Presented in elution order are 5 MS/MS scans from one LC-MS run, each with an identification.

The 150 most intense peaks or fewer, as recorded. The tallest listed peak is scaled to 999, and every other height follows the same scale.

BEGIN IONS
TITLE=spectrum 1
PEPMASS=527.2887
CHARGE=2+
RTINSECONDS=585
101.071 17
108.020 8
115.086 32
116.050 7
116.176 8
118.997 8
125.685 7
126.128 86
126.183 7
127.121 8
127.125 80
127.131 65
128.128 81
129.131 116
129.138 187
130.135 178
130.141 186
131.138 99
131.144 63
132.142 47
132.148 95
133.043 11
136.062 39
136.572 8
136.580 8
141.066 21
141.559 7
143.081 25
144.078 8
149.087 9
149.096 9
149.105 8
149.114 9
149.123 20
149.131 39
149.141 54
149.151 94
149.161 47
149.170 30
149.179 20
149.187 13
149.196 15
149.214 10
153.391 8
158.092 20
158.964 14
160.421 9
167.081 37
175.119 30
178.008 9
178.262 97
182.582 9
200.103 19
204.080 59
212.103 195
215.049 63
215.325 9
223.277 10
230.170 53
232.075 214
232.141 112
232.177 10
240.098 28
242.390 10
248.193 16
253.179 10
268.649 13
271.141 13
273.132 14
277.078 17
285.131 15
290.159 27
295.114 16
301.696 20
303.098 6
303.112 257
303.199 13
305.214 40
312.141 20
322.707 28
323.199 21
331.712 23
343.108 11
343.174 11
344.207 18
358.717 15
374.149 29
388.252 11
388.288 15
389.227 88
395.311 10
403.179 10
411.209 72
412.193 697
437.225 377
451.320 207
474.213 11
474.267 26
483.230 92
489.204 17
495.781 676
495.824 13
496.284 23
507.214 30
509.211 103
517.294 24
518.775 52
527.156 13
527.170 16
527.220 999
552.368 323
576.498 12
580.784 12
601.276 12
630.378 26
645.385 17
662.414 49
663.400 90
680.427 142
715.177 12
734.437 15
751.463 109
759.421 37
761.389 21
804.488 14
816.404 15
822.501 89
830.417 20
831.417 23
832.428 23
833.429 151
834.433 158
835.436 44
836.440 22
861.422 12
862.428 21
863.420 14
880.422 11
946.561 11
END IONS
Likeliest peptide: AC(+57.02)AAQTK(+304.21)
Match probability: 0.98
Next best: -
Modifications: carbamidomethylation on C2 and a TMTpro tag on K7 | Intensity explained: 35% | Cleavages seen: 5 of 6 | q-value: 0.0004
Peaks accounted for:
101.071,immonium Q
126.128,reporter ion
127.121,reporter ion
127.125,reporter ion
127.131,reporter ion
128.128,reporter ion
129.131,reporter ion
129.138,reporter ion
130.135,reporter ion
130.141,reporter ion
131.138,reporter ion
131.144,reporter ion
132.142,reporter ion
132.148,reporter ion
133.043,immonium C(cam)
204.080,a2
232.075,b2
271.141,internal-AAQ
303.112,b3
305.214,cleaved tag
374.149,b4
451.320,y1
518.775,precursor-NH3 2+
552.368,y2
662.414,y3-H2O
663.400,y3-NH3
680.427,y3
734.437,y4-NH3
751.463,y4
804.488,y5-H2O
822.501,y5

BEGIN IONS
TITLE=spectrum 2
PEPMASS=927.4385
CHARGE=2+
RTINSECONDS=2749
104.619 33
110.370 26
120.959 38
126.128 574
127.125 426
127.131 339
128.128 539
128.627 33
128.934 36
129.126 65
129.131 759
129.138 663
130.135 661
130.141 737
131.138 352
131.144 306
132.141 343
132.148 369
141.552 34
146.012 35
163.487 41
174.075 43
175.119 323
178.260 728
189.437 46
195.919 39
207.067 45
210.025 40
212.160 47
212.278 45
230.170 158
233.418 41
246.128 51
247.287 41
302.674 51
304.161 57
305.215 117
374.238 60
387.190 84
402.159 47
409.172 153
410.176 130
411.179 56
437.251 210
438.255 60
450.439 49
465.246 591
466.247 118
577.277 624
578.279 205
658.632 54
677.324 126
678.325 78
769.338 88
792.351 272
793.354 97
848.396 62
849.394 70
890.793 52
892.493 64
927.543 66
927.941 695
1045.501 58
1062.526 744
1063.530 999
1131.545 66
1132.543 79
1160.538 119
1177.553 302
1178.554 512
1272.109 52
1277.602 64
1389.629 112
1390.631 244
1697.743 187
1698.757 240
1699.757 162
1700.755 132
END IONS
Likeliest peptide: (+304.21)-C(+57.02)PDN(+0.98)TLGVDC(+57.02)IER
Match probability: 0.99
Next best: -
Modifications: a TMTpro tag on the N-terminus, carbamidomethylation on C1, deamidation on N4 and carbamidomethylation on C10 | Intensity explained: 63% | Cleavages seen: 7 of 12 | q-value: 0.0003
Peaks accounted for:
126.128,reporter ion
127.125,reporter ion
127.131,reporter ion
128.128,reporter ion
129.126,reporter ion
129.131,reporter ion
129.138,reporter ion
130.135,reporter ion
130.141,reporter ion
131.138,reporter ion
131.144,reporter ion
132.141,reporter ion
132.148,reporter ion
175.119,y1
304.161,y2
305.215,cleaved tag
387.190,internal-N(+0.98)TLG
437.251,a1
438.255,a1 isotope
465.246,b1
466.247,b1 isotope
577.277,y4
578.279,y4 isotope
677.324,b3
678.325,b3 isotope
792.351,b4
793.354,b4 isotope
848.396,y7
1045.501,b7-H2O
1062.526,y9
1177.553,y10
1277.602,b9
1389.629,y12

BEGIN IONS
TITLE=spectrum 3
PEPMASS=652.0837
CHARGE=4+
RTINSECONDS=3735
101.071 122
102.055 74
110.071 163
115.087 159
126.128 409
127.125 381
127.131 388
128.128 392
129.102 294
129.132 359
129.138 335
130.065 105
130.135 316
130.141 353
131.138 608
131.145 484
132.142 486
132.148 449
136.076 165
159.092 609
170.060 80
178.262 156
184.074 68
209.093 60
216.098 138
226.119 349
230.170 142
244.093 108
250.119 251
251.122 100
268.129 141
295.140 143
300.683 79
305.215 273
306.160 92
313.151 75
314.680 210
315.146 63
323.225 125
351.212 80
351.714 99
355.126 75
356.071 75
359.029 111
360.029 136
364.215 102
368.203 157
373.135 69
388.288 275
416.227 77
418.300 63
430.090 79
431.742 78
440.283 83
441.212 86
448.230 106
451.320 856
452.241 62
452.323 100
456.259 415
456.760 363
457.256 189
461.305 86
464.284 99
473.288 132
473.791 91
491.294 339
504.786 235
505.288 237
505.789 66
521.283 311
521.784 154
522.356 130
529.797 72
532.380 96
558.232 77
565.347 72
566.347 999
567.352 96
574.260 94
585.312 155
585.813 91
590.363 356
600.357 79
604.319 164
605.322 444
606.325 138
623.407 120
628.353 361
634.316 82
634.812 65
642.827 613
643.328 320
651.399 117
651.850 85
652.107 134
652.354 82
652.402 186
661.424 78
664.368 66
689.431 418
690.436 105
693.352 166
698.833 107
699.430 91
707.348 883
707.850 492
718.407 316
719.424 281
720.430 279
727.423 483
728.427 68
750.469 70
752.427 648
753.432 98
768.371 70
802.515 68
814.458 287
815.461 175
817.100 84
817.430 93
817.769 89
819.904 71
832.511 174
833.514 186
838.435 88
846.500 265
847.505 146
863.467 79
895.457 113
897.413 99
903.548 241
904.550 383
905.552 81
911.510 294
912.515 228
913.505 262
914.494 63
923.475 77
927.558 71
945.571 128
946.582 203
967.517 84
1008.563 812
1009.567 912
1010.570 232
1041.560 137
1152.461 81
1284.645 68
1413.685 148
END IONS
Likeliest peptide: (+304.21)-WHVWQQDEPQSQWDK(+304.21)
Match probability: 0.99
Next best: -
Modifications: a TMTpro tag on the N-terminus and a TMTpro tag on K15 | Intensity explained: 51% | Cleavages seen: 12 of 14 | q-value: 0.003
Peaks accounted for:
101.071,immonium Q
102.055,immonium E
110.071,immonium H
126.128,reporter ion
127.125,reporter ion
127.131,reporter ion
128.128,reporter ion
129.132,reporter ion
129.138,reporter ion
130.135,reporter ion
130.141,reporter ion
131.138,reporter ion
131.145,reporter ion
132.142,reporter ion
132.148,reporter ion
159.092,immonium W
295.140,internal-PQS-H2O
305.215,cleaved tag
313.151,internal-PQS
314.680,b2 2+
355.126,internal-QDE-H2O
364.215,b3 2+
368.203,y3-NH3 2+
373.135,internal-QDE
431.742,y4-H2O 2+
441.212,internal-PQSQ
451.320,y1
452.323,y1 isotope
457.256,b4 2+
491.294,b1
521.283,b5 2+
521.784,b5 2+ isotope
558.232,internal-WQQD
566.347,y2
567.352,y2 isotope
585.312,b6 2+
585.813,b6 2+ isotope
600.357,a2
628.353,b2
634.316,b7-NH3 2+
634.812,b7-NH3 2+ isotope
642.827,b7 2+
643.328,b7 2+ isotope
698.833,b8-NH3 2+
699.430,a3
707.348,b8 2+
707.850,b8 2+ isotope
727.423,b3
728.427,b3 isotope
752.427,y3
753.432,y3 isotope
819.904,b10 2+
863.467,y4-NH3
913.505,b4
967.517,y5
1041.560,b5
1284.645,b7
1413.685,b8

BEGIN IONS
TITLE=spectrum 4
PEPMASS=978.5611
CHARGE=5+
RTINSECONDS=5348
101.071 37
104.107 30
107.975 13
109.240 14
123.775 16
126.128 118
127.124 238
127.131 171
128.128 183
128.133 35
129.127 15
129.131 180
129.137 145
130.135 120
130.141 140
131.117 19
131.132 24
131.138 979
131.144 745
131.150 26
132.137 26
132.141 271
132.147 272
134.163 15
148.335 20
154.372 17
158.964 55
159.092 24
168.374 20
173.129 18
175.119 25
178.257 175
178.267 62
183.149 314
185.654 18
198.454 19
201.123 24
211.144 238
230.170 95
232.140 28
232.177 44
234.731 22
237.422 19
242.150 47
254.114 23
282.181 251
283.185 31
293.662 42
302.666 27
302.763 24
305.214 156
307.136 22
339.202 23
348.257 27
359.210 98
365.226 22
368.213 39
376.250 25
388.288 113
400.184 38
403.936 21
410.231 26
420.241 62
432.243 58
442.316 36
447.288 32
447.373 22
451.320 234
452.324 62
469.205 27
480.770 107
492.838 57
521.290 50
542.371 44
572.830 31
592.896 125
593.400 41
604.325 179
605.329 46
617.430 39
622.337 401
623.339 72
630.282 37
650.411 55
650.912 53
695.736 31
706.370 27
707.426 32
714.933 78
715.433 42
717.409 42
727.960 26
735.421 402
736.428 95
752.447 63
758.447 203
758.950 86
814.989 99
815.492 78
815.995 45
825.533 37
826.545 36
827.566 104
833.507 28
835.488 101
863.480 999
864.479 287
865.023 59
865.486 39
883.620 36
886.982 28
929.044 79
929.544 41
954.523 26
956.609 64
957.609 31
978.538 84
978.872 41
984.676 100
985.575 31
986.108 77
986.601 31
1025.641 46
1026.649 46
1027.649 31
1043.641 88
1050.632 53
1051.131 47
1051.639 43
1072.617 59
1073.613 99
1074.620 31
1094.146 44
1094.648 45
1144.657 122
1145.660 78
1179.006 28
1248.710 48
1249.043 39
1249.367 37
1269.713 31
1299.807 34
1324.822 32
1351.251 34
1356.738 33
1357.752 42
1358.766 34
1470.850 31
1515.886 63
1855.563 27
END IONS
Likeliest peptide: (+304.21)-DTTLQPLAPIALK(+304.21)ESPSSQSASSLEVLSEDTVTK(+304.21)K(+304.21) as its M+1 isotope
Match probability: 0.98
Next best: -
Modifications: a TMTpro tag on the N-terminus, a TMTpro tag on K13, a TMTpro tag on K34 and a TMTpro tag on K35 | Intensity explained: 81% | Cleavages seen: 22 of 34 | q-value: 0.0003
Peaks accounted for:
101.071,immonium Q
126.128,reporter ion
127.124,reporter ion
127.131,reporter ion
128.128,reporter ion
128.133,reporter ion
129.127,reporter ion
129.131,reporter ion
129.137,reporter ion
130.135,reporter ion
130.141,reporter ion
131.132,reporter ion
131.138,reporter ion
131.144,reporter ion
131.150,reporter ion
132.137,reporter ion
132.141,reporter ion
132.147,reporter ion
173.129,internal-SL-CO
183.149,internal-PL-CO
201.123,internal-SL
211.144,internal-PL
242.150,internal-LQ
282.181,internal-PLA
283.185,internal-PLA isotope
305.214,cleaved tag
339.202,internal-LQP
400.184,internal-PSSQ
420.241,b1
442.316,y2 2+
451.320,y1
452.324,y1 isotope
492.838,y3 2+
521.290,b2
542.371,y4 2+
592.896,y5 2+
593.400,y5 2+ isotope
604.325,b3-H2O
605.329,b3-H2O isotope
617.430,internal-ALK(+304.21)
622.337,b3
623.339,b3 isotope
650.411,y6 2+
650.912,y6 2+ isotope
707.426,a4
714.933,y7 2+
715.433,y7 2+ isotope
717.409,b4-H2O
735.421,b4
736.428,b4 isotope
758.447,y8 2+
758.950,y8 2+ isotope
814.989,y9 2+
815.492,y9 2+ isotope
815.995,y9 2+ 2nd isotope
827.566,internal-PIALK(+304.21)
835.488,a5
863.480,b5
864.479,b5 isotope
865.486,b5 2nd isotope
883.620,y2
929.044,y11 2+
929.544,y11 2+ isotope
956.609,internal-PIALK(+304.21)E
957.609,internal-PIALK(+304.21)E isotope
984.676,y3
985.575,y12 2+
986.108,b13 2+
986.601,b13 2+ isotope
1050.632,b14 2+
1051.131,b14 2+ isotope
1051.639,b14 2+ 2nd isotope
1072.617,y14 2+
1073.613,b7
1074.620,b7 isotope
1094.146,b15 2+
1094.648,b15 2+ isotope
1144.657,b8
1145.660,b8 isotope
1248.710,y27 3+
1249.043,y27 3+ isotope
1249.367,y27 3+ 2nd isotope
1299.807,y6
1351.251,y20 2+
1515.886,y8

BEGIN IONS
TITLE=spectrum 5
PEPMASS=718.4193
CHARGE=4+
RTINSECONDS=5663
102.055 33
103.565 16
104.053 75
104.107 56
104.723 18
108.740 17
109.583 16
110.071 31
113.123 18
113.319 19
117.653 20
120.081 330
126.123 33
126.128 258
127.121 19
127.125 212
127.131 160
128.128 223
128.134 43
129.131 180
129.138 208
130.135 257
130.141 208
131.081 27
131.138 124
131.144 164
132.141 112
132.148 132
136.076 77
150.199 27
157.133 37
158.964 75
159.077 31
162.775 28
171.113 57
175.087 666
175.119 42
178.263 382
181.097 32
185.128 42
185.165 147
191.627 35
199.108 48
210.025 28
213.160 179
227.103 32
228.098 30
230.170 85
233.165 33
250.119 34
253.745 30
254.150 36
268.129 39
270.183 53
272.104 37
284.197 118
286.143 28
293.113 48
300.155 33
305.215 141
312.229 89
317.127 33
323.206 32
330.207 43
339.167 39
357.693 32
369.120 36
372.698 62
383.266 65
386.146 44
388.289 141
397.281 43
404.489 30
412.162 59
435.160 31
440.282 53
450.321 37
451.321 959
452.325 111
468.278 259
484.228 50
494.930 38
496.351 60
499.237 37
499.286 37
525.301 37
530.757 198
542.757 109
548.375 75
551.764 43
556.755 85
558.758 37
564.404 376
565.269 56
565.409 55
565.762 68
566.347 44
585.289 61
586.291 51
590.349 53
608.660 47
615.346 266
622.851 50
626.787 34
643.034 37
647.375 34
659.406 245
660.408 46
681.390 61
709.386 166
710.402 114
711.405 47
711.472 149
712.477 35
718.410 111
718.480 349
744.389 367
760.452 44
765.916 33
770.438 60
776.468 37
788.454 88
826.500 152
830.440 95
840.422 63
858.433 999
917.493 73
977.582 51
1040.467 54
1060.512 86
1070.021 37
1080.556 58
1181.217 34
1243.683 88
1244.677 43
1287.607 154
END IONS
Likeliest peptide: VLVALYEEPEK(+304.21)PTSALDFLK(+304.21)
Match probability: 0.99
Next best: -
Modifications: a TMTpro tag on K11 and a TMTpro tag on K20 | Intensity explained: 44% | Cleavages seen: 10 of 19 | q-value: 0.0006
Peaks accounted for:
102.055,immonium E
120.081,immonium F
126.123,reporter ion
126.128,reporter ion
127.121,reporter ion
127.125,reporter ion
127.131,reporter ion
128.128,reporter ion
128.134,reporter ion
129.131,reporter ion
129.138,reporter ion
130.135,reporter ion
130.141,reporter ion
131.138,reporter ion
131.144,reporter ion
132.141,reporter ion
132.148,reporter ion
136.076,immonium Y
185.165,a2
213.160,b2
284.197,internal-LVA
300.155,internal-ALD
305.215,cleaved tag
312.229,b3
383.266,b4
397.281,internal-LVAL
451.321,y1
452.325,y1 isotope
496.351,b5
564.404,y2
565.409,y2 isotope
585.289,internal-PTSALD
659.406,internal-PEK(+304.21)
660.408,internal-PEK(+304.21) isotope
711.472,y3
712.477,y3 isotope
760.452,internal-EK(+304.21)PT
770.438,b7-H2O
788.454,b7
826.500,y4
917.493,b8
977.582,y12 2+

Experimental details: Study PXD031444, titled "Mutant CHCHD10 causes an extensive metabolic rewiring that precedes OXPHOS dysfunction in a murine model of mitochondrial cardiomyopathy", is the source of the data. Sample from Mus musculus. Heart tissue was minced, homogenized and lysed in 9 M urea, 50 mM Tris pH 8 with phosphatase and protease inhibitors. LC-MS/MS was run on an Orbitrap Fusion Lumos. The sample: material: heart. The digest was prepared with trypsin. The fragmentation method was HCD, and the measurements were made on Orbitrap Fusion Lumos.